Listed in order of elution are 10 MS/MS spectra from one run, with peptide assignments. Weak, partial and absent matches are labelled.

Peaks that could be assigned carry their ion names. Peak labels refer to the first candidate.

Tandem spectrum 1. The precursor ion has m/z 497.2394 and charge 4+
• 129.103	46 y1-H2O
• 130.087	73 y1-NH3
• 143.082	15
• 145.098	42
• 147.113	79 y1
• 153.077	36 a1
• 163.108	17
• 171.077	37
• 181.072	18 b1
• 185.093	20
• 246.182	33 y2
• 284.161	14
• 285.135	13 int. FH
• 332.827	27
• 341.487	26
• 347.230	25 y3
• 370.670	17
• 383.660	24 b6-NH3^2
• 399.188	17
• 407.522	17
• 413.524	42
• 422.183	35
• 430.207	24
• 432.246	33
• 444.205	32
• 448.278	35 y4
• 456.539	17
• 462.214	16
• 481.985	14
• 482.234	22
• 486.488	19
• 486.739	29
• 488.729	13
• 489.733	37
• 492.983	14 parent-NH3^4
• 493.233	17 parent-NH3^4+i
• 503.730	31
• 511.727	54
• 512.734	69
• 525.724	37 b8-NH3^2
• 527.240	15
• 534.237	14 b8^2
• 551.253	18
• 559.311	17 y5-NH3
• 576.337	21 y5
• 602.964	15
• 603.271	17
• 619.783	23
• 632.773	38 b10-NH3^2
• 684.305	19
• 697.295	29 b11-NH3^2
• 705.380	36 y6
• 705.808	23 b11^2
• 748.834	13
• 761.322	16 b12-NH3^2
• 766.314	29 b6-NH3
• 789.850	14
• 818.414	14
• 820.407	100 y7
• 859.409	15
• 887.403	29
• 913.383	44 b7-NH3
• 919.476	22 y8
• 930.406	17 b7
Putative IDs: {"(carb)-HTTERDFHVDEQTTVK": "75%", "another sequence or form": "25%"}

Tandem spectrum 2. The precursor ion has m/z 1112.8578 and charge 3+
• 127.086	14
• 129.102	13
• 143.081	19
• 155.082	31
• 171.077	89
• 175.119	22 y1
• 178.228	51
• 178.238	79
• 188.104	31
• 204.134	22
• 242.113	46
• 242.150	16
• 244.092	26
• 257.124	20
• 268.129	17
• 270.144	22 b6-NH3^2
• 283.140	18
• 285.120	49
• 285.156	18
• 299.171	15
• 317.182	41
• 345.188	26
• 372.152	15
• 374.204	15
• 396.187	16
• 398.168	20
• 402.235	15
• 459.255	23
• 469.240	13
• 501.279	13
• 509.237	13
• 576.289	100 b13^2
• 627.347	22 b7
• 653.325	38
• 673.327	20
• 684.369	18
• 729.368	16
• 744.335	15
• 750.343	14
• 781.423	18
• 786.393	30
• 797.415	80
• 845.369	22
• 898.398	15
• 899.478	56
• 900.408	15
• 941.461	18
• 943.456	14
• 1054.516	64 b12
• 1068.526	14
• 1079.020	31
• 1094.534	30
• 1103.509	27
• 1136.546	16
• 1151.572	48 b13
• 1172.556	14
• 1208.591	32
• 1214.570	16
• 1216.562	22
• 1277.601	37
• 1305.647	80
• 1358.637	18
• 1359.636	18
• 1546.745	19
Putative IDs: {"KTPASAASAGPDPEASLSNASATESPPPGERDDR": "55%", "another sequence or form": "45%"}

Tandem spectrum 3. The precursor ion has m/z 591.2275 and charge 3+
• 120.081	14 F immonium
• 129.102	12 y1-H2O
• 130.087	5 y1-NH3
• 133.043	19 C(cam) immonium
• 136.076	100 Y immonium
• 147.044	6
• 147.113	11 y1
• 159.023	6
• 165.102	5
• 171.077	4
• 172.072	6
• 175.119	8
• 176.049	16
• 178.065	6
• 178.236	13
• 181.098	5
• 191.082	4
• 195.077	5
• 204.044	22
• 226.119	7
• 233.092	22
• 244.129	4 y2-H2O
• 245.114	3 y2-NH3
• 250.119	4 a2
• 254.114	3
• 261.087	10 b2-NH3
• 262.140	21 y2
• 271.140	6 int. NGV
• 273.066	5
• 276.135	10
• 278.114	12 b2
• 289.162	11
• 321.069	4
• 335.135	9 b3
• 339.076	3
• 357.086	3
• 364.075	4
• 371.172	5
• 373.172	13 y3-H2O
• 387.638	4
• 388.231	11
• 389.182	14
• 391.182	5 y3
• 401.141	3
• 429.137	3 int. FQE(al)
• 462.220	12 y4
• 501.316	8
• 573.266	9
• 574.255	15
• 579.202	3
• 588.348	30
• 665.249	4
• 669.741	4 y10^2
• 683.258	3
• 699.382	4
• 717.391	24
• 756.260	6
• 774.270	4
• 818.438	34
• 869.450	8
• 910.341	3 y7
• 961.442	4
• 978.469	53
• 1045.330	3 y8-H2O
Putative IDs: {"YNGVFQEC(cam)C(cam)QAEDK and an aluminium ion in place of three protons (+23.958 Da), position not fixed by the fragments": "90%"}
Taxon: Bos taurus

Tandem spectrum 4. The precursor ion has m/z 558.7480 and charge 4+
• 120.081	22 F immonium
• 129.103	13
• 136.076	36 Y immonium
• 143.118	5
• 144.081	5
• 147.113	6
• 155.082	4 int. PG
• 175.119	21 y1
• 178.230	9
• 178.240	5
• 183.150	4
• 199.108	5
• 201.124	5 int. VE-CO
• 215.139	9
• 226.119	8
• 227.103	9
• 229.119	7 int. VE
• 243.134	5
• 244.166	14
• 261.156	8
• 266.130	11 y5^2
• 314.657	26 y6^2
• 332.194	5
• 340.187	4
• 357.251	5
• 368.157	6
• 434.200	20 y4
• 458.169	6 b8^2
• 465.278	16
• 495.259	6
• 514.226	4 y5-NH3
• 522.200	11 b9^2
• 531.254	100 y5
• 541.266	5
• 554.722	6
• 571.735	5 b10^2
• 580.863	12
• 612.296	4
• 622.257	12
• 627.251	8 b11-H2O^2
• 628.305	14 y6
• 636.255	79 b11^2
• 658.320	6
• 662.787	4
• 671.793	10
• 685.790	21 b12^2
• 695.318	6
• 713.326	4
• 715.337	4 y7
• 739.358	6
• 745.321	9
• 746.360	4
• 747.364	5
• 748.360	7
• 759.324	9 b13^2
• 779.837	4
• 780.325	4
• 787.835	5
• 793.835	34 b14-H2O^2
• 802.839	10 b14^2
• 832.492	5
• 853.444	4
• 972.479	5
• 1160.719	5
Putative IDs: {"YGGLHFSDQVEVFSPPGSDR, carrying a calcium ion in place of two protons (+37.947 Da) at an undetermined site": "90%"}
Taxon: Homo sapiens

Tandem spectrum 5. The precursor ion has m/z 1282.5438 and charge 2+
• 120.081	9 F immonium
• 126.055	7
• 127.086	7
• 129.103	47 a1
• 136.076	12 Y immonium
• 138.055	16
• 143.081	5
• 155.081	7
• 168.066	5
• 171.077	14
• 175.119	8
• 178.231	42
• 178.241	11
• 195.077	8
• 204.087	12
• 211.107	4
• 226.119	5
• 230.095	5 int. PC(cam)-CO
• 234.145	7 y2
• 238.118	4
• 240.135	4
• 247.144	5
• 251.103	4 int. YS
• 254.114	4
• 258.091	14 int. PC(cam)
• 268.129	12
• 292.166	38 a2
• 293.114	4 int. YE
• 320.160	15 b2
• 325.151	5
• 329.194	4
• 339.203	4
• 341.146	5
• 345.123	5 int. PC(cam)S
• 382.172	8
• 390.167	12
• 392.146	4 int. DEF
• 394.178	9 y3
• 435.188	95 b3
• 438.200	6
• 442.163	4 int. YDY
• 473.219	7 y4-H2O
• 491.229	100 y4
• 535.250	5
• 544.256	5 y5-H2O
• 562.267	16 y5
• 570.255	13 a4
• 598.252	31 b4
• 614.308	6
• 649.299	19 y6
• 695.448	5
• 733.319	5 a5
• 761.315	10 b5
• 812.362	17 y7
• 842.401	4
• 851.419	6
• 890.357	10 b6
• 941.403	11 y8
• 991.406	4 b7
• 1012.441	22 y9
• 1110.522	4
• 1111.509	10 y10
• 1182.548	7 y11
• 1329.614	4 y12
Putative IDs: {"(cam)-VYDYYETDEFAVAEYSAPC(cam)SK": "75%", "another sequence or form": "25%"}

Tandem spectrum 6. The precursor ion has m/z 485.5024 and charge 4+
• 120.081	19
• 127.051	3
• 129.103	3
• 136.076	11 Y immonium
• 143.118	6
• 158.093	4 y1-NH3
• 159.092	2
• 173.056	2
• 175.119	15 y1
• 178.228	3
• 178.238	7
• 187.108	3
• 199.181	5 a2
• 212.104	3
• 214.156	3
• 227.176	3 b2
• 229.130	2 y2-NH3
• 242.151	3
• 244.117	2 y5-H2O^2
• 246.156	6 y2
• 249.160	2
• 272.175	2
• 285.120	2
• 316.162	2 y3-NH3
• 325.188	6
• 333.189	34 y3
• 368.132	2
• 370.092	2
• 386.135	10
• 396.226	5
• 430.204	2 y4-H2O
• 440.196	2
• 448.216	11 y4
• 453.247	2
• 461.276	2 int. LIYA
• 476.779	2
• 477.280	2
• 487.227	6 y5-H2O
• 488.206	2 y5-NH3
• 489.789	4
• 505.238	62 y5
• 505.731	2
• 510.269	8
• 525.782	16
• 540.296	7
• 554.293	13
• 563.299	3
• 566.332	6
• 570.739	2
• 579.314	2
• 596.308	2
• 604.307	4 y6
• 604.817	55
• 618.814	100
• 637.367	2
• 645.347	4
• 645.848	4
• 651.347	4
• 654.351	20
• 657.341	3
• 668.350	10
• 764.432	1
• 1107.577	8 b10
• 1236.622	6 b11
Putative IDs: {"LLIYAILPDGEVVGDSAR plus a calcium ion in place of two protons (+37.947 Da), site not determined": "90%"}
Taxon: Bos taurus

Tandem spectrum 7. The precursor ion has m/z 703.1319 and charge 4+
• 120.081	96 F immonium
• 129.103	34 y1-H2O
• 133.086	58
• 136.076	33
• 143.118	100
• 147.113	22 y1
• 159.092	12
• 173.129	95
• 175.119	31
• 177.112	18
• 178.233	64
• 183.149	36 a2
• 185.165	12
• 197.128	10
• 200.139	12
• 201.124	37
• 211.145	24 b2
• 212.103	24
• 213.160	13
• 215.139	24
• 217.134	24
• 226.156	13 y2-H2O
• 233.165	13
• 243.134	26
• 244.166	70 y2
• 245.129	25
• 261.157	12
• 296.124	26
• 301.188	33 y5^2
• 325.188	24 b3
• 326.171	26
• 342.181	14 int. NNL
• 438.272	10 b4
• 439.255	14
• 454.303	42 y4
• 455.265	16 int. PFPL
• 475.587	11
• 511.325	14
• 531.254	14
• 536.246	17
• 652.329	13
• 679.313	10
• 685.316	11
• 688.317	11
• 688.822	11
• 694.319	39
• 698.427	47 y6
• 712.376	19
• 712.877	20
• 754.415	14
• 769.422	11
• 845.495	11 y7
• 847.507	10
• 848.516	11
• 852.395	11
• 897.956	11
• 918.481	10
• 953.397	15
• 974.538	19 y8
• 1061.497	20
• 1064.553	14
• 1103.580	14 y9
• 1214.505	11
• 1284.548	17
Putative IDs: {"LPNLLQLH(cam)LEHNNLEEFPFPLPK": "35%", "LPNLLQLHLEH(cam)NNLEEFPFPLPK": "30%", "LPNLLQLHLE(cam)HNNLEEFPFPLPK": "5%", "another sequence or form": "30%"}
Same sequence; the site is what is uncertain.

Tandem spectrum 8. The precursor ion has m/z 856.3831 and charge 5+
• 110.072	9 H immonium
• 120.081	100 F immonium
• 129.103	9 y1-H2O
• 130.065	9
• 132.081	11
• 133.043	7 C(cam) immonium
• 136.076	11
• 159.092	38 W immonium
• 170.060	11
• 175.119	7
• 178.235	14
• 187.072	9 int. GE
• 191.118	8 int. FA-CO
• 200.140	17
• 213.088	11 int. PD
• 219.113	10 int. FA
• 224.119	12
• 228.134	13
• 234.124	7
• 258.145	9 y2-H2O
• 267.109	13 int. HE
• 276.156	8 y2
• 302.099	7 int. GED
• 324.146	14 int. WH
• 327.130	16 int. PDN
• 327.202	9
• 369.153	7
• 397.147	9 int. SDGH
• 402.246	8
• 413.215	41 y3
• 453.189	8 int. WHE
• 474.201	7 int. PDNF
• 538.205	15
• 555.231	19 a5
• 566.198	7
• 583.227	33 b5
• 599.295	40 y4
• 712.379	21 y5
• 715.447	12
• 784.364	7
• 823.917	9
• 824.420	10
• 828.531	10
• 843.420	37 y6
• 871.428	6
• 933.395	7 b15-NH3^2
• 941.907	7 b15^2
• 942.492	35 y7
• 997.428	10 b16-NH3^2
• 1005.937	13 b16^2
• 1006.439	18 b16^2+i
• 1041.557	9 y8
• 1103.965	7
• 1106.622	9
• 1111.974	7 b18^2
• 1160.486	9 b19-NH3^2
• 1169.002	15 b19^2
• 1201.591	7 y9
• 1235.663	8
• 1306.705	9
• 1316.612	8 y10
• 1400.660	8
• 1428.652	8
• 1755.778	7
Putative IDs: {"WSDGHPMQFENWRPNQPDNFFAAGEDC(cam)VVMIWHEK picked at isotope +3": "90%"}
Chemical formula: C192H264N52O55S3
Taxon: Homo sapiens

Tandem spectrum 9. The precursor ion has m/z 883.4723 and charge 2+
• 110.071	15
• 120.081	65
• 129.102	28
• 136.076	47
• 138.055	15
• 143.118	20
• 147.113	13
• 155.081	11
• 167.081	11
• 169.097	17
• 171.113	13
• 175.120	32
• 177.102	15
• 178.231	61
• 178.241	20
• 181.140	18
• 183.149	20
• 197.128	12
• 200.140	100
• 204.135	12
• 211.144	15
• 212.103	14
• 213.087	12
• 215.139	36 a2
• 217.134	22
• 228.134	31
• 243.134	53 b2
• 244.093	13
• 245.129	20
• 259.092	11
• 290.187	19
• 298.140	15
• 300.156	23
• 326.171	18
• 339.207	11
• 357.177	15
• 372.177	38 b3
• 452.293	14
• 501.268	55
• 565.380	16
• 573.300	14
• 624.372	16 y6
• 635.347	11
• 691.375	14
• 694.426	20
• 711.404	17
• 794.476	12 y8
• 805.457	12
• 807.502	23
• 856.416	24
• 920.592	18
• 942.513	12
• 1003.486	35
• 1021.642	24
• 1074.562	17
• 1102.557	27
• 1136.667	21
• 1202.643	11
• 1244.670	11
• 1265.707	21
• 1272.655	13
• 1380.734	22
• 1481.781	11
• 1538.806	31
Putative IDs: {"LEEMINELAVAMTAVK(+4)": "25%", "another sequence or form": "75%"}

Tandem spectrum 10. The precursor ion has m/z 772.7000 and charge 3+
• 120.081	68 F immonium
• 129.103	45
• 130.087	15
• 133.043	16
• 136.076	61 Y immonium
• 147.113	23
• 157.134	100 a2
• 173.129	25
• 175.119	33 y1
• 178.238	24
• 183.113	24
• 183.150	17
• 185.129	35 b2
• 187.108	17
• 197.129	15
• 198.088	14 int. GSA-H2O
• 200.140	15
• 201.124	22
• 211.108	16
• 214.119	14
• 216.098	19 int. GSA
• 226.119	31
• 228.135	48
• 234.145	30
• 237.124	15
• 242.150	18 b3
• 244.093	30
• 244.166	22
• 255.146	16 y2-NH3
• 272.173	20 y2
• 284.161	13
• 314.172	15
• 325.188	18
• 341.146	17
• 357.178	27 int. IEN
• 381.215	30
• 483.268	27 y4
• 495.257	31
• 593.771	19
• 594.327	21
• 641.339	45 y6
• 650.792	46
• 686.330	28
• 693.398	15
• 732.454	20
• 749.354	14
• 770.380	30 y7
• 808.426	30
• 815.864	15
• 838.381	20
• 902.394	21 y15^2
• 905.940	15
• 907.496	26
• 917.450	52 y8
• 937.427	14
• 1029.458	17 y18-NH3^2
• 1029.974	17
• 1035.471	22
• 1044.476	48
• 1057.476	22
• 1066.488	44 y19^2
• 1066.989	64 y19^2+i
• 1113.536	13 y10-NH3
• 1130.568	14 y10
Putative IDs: {"ALGSAIEYTIENVFESAPNPR, carrying a calcium ion in place of two protons (+37.947 Da) at an undetermined site": "90%"}
Taxon: Homo sapiens

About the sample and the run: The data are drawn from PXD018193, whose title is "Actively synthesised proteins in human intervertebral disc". The sample under study is from Homo sapiens. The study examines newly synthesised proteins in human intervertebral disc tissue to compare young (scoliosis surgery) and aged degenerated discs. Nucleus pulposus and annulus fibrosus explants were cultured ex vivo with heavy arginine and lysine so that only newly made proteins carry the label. Recorded for this sample: material: nucleus pulposus; clinical group: adolescent idiopathic scoliosis (young, non-degenerated); treatment: ex vivo explant culture with heavy arginine and lysine in hypoxia (1% oxygen); time: 7 days; medium: arginine- and lysine-free alpha-MEM with 10% dialysed FBS, Arg6 and Lys4. Protein digestion was performed with trypsin. The fragmentation method was HCD, and the measurements were made on Orbitrap Fusion Lumos.